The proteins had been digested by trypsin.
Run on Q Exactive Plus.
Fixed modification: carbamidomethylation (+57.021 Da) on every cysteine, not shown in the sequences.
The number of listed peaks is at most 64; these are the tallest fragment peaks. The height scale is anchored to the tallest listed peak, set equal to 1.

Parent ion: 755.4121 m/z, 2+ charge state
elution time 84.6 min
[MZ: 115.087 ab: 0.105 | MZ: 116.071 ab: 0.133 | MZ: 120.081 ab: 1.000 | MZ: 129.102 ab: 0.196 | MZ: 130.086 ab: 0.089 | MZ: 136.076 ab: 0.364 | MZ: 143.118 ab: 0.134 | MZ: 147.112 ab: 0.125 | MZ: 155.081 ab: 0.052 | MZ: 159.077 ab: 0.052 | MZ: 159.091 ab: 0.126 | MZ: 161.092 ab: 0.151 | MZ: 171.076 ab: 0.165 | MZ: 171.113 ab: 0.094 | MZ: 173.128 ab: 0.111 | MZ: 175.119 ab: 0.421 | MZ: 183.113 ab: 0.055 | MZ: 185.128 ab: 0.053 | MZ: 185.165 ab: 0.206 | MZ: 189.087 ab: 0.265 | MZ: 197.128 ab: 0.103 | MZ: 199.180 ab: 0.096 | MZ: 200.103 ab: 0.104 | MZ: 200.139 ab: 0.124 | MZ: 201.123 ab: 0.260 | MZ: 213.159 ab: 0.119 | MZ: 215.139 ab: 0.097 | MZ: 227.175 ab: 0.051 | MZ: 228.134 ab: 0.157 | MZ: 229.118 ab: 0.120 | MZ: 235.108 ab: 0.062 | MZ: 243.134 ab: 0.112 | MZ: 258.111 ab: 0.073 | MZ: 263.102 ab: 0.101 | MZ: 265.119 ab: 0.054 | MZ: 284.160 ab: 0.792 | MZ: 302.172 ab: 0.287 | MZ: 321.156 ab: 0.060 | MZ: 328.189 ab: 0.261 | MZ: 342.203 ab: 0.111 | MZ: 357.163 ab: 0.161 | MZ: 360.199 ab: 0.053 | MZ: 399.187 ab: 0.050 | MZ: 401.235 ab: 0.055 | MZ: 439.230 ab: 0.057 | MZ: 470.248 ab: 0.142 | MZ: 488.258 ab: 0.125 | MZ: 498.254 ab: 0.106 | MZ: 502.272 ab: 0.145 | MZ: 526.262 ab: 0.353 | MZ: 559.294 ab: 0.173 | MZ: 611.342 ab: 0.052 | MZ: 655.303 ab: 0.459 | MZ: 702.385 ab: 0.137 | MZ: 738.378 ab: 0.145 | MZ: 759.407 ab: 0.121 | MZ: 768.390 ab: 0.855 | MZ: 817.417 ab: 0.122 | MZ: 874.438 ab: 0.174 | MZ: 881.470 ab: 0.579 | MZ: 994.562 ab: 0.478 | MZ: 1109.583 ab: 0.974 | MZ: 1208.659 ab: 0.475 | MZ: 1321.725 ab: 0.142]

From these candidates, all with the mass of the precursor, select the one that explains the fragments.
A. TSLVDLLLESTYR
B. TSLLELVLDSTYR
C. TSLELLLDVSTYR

TSLVDLLLESTYR, candidate A. b and y ions matched to peaks: 13 for A, 7 for B and 7 for C.

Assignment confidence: 99%
Interpreted peaks:
ion	m/z
y1	175.119
y3	439.230
y4	526.262
y5	655.303
y6	768.390
y7	881.470
y8	994.562
y9	1109.583
y10	1208.659
y11	1321.725
b2	189.087
b3	302.172
b4	401.235
y2-NH3	321.156
b2-H2O	171.076
b3-H2O	284.160
b5-H2O	498.254
b6-H2O	611.342
a2	161.092
internal-SL-CO	173.128
internal-SL-H2O	183.113
internal-LV-CO	185.165
internal-LL-CO	199.180
internal-SL	201.123
internal-LV	213.159
internal-LE-CO	215.139
internal-LL	227.175
internal-DL	229.118
internal-LE	243.134
internal-TY	265.119
internal-LVD	328.189
internal-DLL	342.203
Imm-Y	136.076